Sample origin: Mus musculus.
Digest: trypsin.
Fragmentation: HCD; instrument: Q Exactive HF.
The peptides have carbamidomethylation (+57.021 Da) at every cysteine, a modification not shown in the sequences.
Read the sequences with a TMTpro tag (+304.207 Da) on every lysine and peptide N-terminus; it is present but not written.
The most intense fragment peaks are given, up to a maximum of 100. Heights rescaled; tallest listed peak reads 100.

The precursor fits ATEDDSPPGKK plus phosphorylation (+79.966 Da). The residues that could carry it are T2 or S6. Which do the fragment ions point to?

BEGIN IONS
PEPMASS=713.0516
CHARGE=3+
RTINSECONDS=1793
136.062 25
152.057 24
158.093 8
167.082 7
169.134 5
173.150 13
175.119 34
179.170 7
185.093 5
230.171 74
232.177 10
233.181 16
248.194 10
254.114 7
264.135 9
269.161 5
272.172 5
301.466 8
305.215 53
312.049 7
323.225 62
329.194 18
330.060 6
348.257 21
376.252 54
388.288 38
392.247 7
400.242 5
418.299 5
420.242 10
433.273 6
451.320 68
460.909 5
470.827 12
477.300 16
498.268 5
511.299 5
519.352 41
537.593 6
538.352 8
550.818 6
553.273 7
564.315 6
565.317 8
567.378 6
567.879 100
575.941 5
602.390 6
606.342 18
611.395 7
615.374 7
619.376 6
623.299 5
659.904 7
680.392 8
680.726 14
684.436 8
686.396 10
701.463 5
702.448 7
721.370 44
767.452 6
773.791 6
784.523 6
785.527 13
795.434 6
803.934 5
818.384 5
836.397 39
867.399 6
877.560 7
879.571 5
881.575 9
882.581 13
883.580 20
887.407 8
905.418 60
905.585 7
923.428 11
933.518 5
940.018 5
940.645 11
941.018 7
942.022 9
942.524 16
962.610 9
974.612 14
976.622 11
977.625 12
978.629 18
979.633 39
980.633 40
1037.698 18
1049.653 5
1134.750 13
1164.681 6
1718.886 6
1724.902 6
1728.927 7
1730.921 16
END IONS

So it is S6: ATEDDS(ph)PPGKK. The assignment to S6 agrees with b3 at 606.342, b4 at 721.370 and b5 at 836.397, while the assignment to T2 does not.

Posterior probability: 99%
Identified fragments:
y1: 451.320
y3: 940.645
y3 2+: 470.827
y4: 1037.698
y4 2+: 519.352
y5: 1134.750
y5 2+: 567.879
b1: 376.252
b2: 477.300
b3: 606.342
b4: 721.370
b5: 836.397
y6-H3PO4 2+: 602.390
y7-H3PO4 2+: 659.904
b5-H2O: 818.384
b6-H3PO4: 905.418
a1: 348.257
precursor-H3PO4 3+: 680.392
int(PPGK): 684.436
cleaved tag: 305.215
precursor-H3PO4 3+ M+1: 680.726